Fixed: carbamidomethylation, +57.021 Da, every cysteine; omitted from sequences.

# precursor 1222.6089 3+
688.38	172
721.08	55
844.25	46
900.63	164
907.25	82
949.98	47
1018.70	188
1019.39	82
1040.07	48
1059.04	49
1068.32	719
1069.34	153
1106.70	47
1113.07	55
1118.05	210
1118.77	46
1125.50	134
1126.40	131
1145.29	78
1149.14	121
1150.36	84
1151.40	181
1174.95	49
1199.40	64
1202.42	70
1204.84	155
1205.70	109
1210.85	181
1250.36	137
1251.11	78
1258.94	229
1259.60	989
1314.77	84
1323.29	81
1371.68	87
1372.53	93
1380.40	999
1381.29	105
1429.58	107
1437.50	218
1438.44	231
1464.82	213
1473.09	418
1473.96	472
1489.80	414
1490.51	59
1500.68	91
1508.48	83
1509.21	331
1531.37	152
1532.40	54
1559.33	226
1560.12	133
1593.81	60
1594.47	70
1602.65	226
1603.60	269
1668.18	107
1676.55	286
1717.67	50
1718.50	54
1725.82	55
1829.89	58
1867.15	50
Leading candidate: SQVFSTAADNQPAVDVHVLQGERPMANDNKTLGR, probability 0.99
Modifications: none | Formula: C154H249N49O53S | Calculated mass: 3664.8016 Da | Mass error: +0.9 ppm | Explained intensity: 55% | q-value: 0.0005 | Neutral mass: 3664.805 Da
Fragment assignments: {"688.38": "y6", "1372.53": "y12", "949.98": "y17(2+)", "1018.70": "y18(2+)", "1068.32": "y19(2+)", "1125.50": "y20(2+)", "1174.95": "y21(2+)", "1210.85": "y22(2+)", "1259.60": "y23(2+)", "1323.29": "y24(2+)", "1380.40": "y25(2+)", "1473.09": "y27(2+)", "1509.21": "y28(2+)", "1559.33": "y29(2+)", "1040.07": "y29(3+)", "1676.55": "y31(2+)", "1118.05": "y31(3+)", "1725.82": "y32(2+)", "907.25": "b9", "1489.80": "b28(2+)", "1059.04": "y19-H2O(2+)", "1250.36": "y23-H2O(2+)", "1593.81": "y30-H2O(2+)"}

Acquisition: In terms of species, the sample is from Trichococcus patagoniensis. Sample details: strain: DSM 18806T; material: cells; treatment: growth at 30 °C; extract: French press lysate, in-gel tryptic digest; fraction: gel slice a. Proteins were digested with trypsin. The peptide ions were fragmented by CID; the mass spectrometer was LTQ Orbitrap. Fragment m/z values are accurate only to about 0.5.